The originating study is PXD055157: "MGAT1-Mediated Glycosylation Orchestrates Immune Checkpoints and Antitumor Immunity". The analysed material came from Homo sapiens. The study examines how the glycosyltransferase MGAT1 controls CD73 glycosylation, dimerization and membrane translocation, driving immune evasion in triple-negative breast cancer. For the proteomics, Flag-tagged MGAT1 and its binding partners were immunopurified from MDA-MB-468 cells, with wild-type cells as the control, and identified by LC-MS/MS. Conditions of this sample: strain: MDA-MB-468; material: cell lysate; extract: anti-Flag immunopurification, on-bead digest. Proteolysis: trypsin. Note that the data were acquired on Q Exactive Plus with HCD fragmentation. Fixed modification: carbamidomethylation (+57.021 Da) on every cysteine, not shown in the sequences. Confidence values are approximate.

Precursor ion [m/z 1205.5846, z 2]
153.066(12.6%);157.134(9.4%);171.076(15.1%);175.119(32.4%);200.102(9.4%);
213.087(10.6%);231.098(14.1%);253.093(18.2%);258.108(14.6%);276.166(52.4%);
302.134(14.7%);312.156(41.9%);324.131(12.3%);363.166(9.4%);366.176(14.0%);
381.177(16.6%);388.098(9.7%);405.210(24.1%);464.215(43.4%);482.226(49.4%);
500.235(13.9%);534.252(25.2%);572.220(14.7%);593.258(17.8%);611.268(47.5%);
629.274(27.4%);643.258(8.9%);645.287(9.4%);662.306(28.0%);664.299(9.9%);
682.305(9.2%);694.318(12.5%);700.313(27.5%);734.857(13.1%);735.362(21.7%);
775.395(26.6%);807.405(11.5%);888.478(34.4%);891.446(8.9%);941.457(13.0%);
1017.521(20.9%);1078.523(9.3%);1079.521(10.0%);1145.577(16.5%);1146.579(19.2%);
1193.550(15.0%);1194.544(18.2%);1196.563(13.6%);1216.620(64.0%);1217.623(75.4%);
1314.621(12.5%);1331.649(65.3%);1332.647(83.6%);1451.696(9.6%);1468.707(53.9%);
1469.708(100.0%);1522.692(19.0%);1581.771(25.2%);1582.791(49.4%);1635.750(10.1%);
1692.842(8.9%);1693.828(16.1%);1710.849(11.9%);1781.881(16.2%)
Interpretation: ELSSTEAQ[Ammonia-loss]LHDAQELLQEETR [0.40]
Neutral mass: 2409.155 Da
Explained peaks: 175.12 -> y1, 200.10 -> int(AQ), 213.09 -> int(TE-H2O), 231.10 -> int(TE), 253.09 -> int(HD), 258.11 -> int(QE), 276.17 -> y2, 302.13 -> int(TEA), 312.16 -> b3-H2O, 324.13 -> int(HDA), 366.18 -> int(LHD), 405.21 -> y3, 500.24 -> b5-H2O, 534.25 -> y4, 629.27 -> b6-H2O, 645.29 -> y5-NH3, 662.31 -> y5, 700.31 -> b7-H2O, 734.86 -> y12^2, 735.36 -> y12^2 M+1, 775.40 -> y6, 888.48 -> y7, 1017.52 -> y8, 1145.58 -> y9, 1146.58 -> y9 M+1, 1194.54 -> b11, 1196.56 -> precursor-H2O^2, 1216.62 -> y10, 1217.62 -> y10 M+1, 1314.62 -> y11-NH3, 1331.65 -> y11, 1332.65 -> y11 M+1, 1451.70 -> y12-NH3, 1468.71 -> y12, 1581.77 -> y13, 1635.75 -> b15, 1692.84 -> y14